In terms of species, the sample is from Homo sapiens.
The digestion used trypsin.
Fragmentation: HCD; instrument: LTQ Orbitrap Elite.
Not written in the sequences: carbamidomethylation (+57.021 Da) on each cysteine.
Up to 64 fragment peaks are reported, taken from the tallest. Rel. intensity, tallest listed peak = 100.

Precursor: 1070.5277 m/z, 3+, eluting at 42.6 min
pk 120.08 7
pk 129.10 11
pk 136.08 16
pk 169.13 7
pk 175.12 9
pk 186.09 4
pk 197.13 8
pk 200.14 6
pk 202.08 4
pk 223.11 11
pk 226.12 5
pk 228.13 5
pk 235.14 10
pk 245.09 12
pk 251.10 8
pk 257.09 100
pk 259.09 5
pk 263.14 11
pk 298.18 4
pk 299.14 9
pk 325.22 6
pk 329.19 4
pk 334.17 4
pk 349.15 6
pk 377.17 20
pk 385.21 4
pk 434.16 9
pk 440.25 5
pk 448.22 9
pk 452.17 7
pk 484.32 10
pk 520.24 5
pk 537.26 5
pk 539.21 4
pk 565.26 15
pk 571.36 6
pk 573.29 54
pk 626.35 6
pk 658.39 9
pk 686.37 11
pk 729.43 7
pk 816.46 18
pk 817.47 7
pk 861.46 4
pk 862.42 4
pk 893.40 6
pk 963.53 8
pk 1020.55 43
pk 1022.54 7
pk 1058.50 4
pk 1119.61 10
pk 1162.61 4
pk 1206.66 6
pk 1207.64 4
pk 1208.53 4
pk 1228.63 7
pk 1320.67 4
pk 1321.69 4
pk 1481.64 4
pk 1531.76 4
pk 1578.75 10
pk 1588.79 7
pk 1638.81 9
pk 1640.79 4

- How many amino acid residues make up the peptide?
  31 residues.

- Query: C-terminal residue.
  Residue: arginine (R).

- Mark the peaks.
  y(1): 175.12
y(4): 484.32
y(5): 571.36
y(6): 658.39
y(7): 729.43
y(8): 816.46
y(9): 963.53
y(10): 1020.55
y(11): 1119.61
y(12): 1206.66
y(13): 1320.67
y(15): 1531.76
y(16): 1588.79
b(2): 251.10
b(4): 452.17
b(5): 565.26
b(8): 862.42
b(4)-H2O: 434.16
a(2): 223.11
a(5): 537.26
internal PVT: 298.18
internal PVTS: 385.21
internal PVTSLQ: 626.35
imm F: 120.08
imm Y: 136.08
y(13) 13C: 1321.69

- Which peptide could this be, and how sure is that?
  SYSNIPVTSLQGMNEGPNNSVGFSASSPVLR [very likely, 90%]

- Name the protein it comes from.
  Nuclear receptor coactivator 1 (NCOA1, Q15788), residues 532 to 562.

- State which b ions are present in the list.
  b2, b4, b5 and b8.

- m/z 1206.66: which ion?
  The ion y(12) gives the peak at m/z 1206.66; it corresponds to the last 12 residues (SVGFSASSPVLR), charge 1+.